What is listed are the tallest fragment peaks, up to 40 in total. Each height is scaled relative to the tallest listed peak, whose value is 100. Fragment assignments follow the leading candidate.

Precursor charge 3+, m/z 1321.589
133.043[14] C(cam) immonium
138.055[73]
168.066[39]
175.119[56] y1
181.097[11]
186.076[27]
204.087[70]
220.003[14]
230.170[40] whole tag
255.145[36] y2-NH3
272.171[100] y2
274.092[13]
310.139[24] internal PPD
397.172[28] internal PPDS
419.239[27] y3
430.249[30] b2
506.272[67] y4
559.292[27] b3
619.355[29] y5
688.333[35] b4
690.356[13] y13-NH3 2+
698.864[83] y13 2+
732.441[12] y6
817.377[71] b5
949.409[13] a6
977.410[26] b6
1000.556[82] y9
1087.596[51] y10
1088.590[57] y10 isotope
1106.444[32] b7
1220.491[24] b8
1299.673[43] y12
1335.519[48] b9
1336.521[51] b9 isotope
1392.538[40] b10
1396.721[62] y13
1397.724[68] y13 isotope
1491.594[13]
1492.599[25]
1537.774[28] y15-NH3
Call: (tmt)-AEEEEC(cam)ENDGVGGS(ph)LLC(cam)SYGTPPDSPGNLLSFPR
Probability: 35%
Runners-up: (tmt)-AEEEEC(cam)ENDGVGGSLLC(cam)SYGT(ph)PPDSPGNLLSFPR [30%]; (tmt)-AEEEEC(cam)ENDGVGGSLLC(cam)S(ph)YGTPPDSPGNLLSFPR [30%]
Observed mass: 3961.745 Da

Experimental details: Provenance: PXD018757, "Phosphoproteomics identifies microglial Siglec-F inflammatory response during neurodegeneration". Species of origin: Mus musculus. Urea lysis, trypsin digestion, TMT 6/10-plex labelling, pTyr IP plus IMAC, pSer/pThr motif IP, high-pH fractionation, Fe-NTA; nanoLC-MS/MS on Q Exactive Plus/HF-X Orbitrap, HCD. Sample conditions: method: TMT labelled, phosphopeptide enrichment, LC-MS/MS. Digested with trypsin. Ions fragmented via HCD.